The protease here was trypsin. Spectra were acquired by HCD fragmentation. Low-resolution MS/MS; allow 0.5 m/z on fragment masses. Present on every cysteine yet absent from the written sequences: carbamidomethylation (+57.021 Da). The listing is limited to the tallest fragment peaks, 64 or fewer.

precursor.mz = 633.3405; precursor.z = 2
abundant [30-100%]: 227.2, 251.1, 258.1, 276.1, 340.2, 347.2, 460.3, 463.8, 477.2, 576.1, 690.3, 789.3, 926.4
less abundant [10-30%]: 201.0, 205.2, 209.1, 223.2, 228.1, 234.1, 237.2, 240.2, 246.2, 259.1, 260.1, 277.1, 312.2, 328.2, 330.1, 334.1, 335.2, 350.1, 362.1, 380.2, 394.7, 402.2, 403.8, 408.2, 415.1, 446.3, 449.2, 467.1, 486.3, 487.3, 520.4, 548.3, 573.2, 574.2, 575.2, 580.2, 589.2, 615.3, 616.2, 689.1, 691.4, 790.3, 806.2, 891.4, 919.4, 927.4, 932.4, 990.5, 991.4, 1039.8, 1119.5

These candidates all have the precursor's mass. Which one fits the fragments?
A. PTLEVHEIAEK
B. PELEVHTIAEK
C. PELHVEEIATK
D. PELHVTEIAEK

The answer is PELHVTEIAEK, option D. Compare the matched b and y ions: 10 for A, 15 for B, 11 for C and 19 for D.

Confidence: almost certain, 99%
Assigned peaks:
276.1  y2
347.2  y3
460.3  y4
589.2  y5
690.3  y6
789.3  y7
926.4  y8
463.8  y8^2
520.4  y9^2
227.2  b2
340.2  b3
477.2  b4
576.1  b5
806.2  b7
919.4  b8
990.5  b9
1119.5  b10
209.1  b2-H2O
312.2  a3
449.2  a4
691.4  y6 M+1
790.3  y7 M+1
927.4  y8 M+1
991.4  b9 M+1